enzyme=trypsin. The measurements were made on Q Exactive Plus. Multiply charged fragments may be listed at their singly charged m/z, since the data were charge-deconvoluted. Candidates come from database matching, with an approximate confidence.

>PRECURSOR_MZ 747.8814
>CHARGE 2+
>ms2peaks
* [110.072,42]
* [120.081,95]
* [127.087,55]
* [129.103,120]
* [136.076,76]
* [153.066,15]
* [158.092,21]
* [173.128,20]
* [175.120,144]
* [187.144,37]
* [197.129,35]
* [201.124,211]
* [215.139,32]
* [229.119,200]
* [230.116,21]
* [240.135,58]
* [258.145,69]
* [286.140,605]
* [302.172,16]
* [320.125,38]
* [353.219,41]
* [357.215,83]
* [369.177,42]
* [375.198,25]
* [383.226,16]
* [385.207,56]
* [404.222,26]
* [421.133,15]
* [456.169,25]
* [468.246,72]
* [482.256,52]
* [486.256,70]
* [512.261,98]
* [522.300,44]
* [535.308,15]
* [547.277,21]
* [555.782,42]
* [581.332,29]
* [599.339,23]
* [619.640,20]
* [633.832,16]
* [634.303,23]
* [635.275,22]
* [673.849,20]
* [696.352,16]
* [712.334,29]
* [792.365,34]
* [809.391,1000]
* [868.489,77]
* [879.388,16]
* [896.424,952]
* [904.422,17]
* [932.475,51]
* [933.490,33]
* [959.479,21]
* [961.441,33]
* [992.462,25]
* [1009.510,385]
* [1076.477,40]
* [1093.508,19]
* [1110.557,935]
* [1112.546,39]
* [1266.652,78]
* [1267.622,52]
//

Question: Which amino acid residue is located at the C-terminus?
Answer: Arginine, i.e. R.

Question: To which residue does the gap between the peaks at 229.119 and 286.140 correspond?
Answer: The spacing comes out at 57.021. That corresponds to glycine (G), residue mass 57.021.

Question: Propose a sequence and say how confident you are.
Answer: DLGVTLSPAEHAER (almost certain)

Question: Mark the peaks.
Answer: y1 (175.120), y3 (375.198), y4 (512.261), y6 (712.334), y7 (809.391), y8 (896.424), y9 (1009.510), y10 (1110.557), y10++ (555.782), y12 (1266.652), y12++ (633.832), b2 (229.119), b3 (286.140), b4 (385.207), b5 (486.256), b6 (599.339), y1-NH3 (158.092), y7-NH3 (792.365), y8-NH3 (879.388), y10-NH3++ (547.277), b5-H2O (468.246), b6-H2O (581.332), a2 (201.124), a3 (258.145), a4 (357.215), int(TL-CO) (187.144), int(TL-H2O) (197.129), int(TL) (215.139), int(TLS) (302.172), int(PAEHAE) (635.275), immonium H (110.072)

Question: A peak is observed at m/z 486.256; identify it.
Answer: At m/z 486.256: b5, corresponding to the first 5 residues (DLGVT), charge 1+.

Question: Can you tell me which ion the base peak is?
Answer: The ion at m/z 809.391 is y7, corresponding to the last 7 residues (PAEHAER), charge 1+.

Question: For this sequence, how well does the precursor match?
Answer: The calculated m/z comes out at 747.8810, for an error of +0.6 ppm.

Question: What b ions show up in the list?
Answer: b2, b3, b4, b5 and b6.